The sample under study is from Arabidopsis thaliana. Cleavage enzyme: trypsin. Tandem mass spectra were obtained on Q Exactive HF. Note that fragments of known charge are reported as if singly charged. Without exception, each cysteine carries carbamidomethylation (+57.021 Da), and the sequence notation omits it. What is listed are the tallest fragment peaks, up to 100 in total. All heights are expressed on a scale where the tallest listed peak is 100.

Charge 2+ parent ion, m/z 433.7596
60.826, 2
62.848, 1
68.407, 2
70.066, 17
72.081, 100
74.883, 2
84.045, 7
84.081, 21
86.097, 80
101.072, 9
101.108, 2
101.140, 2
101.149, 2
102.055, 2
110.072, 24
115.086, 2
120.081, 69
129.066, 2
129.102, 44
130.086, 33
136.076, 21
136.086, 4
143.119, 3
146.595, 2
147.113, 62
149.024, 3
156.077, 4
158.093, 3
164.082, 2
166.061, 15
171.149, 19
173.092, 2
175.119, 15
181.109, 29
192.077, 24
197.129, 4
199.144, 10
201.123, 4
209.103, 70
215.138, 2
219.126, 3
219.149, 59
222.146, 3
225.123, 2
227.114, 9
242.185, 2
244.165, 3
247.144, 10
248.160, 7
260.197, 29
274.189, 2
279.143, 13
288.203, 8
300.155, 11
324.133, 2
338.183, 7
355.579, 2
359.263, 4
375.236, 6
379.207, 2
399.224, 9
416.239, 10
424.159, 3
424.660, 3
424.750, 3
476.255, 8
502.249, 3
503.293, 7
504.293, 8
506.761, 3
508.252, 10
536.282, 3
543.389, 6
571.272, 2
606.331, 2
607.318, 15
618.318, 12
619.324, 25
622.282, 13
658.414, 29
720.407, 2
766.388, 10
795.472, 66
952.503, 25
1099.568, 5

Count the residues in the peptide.
The peptide has 8 residues.

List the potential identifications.
AHN(deam)ALVLK
P(correct): 99%

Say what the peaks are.
- immonium V, 72.081
- immonium L/I, 86.097
- b(2), 209.103
- y(7), 795.472
- y(1), 147.113
- y(1)-H2O, 129.102
- y(1)-NH3, 130.086
- y(6), 658.414
- y(2), 260.197
- a(2), 181.109
- immonium H, 110.072
- immonium K-NH3, 84.081
- b(6), 607.318
- internal N(deam)AL, 300.155
- b(5), 508.252
- internal N(deam)ALV, 399.224
- y(5), 543.389
- y(3), 359.263
- precursor-H2O(2+), 424.750
- b(3), 324.133
- y(2)-H2O, 242.185
- immonium K, 101.108
- b(7), 720.407

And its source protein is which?
Dynamin-2A (DRP2A, Q9SE83), residues 670 to 677 (shared; other genes: 8).

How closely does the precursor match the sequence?
Compared with the calculated m/z (433.7584), the error amounts to +2.9 ppm.

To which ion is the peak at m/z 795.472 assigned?
The annotation at m/z 795.472 is y(7), which stands for the last 7 residues (HNALVLK), charge 1+.

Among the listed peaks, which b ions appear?
b2, b3, b5, b6 and b7.